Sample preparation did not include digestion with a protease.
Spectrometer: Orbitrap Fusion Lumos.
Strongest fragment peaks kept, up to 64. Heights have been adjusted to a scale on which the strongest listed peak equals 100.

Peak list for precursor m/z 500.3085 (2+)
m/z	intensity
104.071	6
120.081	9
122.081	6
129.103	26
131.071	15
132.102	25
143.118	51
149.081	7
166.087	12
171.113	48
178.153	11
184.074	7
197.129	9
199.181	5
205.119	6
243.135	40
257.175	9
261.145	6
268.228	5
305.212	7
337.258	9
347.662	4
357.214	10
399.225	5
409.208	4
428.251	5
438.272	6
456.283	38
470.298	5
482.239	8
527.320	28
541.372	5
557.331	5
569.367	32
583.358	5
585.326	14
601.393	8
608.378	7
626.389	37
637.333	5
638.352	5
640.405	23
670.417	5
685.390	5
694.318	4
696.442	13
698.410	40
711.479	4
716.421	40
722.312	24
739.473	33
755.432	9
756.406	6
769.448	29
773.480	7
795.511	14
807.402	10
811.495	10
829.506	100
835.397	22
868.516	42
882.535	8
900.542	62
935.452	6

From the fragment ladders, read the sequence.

Charge 2+ and m/z 500.3085 put the neutral mass of the precursor at 998.602 Da.

From a start of water plus a proton (19.018), the y ions read from the C-terminal end:
y1 132.102: +113.084 = L/I
y2 261.145: +129.043 = E
y ion 601.393: +340.248 = a gap of unknown composition
y ion 716.421: +115.028 = D
y ion 829.506: +113.085 = L/I
y ion 900.542: +71.036 = A
MH+ exceeds the last y ion by 99.07, corresponding to V

For the b series, read from the N-terminus and start from a proton (1.007):
b2 171.113: +170.106 = possibly A + V, or G + L/I
b4 399.225: +228.112 = possibly D + L/I, or E + V, or M + P
b5 527.320: +128.095 = K
b6 626.389: +99.069 = V
b7 739.473: +113.084 = L/I
b8 868.516: +129.043 = E
MH+ minus water minus the last b ion: 113.08 = L/I

The matched peptide reads VALDKVIEI and has a calculated mass of 998.601 Da. Note that the steps do not separate L from I.

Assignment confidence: confident, 99%
Assigned peaks:
ion	m/z
y1	132.102
y2	261.145
y5	601.393
y6	716.421
y7	829.506
y8	900.542
b2	171.113
b4	399.225
b5	527.320
b6	626.389
b7	739.473
b8	868.516
y2-H2O	243.135
y6-H2O	698.410
y7-H2O	811.495
y8-H2O	882.535
b6-H2O	608.378
a2	143.118
a7	711.479
internal LDK	357.214
internal ALDK	428.251
internal LDKV	456.283
internal KVIE	470.298